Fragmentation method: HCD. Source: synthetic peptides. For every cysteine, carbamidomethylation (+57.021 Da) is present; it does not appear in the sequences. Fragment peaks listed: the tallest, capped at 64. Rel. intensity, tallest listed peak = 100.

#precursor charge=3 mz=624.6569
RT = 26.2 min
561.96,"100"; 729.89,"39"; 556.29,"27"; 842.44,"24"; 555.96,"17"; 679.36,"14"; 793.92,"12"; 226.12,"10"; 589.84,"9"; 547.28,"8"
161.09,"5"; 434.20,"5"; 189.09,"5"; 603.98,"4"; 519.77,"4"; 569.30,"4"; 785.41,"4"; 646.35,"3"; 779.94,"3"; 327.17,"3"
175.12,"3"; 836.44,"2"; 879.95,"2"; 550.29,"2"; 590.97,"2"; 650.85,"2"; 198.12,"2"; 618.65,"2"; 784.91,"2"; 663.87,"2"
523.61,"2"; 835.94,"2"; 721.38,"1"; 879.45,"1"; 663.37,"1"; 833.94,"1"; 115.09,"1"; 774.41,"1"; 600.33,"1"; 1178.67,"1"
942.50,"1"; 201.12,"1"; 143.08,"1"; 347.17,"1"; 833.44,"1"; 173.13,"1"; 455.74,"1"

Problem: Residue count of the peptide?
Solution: Number of residues: 18.

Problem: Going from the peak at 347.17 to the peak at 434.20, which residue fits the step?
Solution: Peak-to-peak difference 87.03; matches serine (S), residue mass 87.03.

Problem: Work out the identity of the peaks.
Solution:
* 175.12 = y1 +R
* 347.17 = y3 +GD
* 434.20 = y4 +S
* 547.28 = y5 +L
* 646.35 = y6 +V
* 774.41 = y7 +Q
* 942.50 = y9 +PA
* 600.33 = y11²⁺ +RT
* 650.85 = y12²⁺ +T
* 679.36 = y13²⁺ +G
* 729.89 = y14²⁺ +T
* 793.92 = y15²⁺ +Q
* 842.44 = y16²⁺ +P
* 561.96 = y16³⁺
* 590.97 = y17³⁺ +S
* 189.09 = b2 +TS
* 721.38 = y14-NH3²⁺
* 784.91 = y15-H2O²⁺
* 785.41 = y15-NH3²⁺
* 833.44 = y16-H2O²⁺
* 833.94 = y16-NH3²⁺
* 161.09 = a2
* 618.65 = prec-H2O³⁺
* 327.17 = PQT internal

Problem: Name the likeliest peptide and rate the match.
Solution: TSPQTGTRTPAQVLSGDR (firm)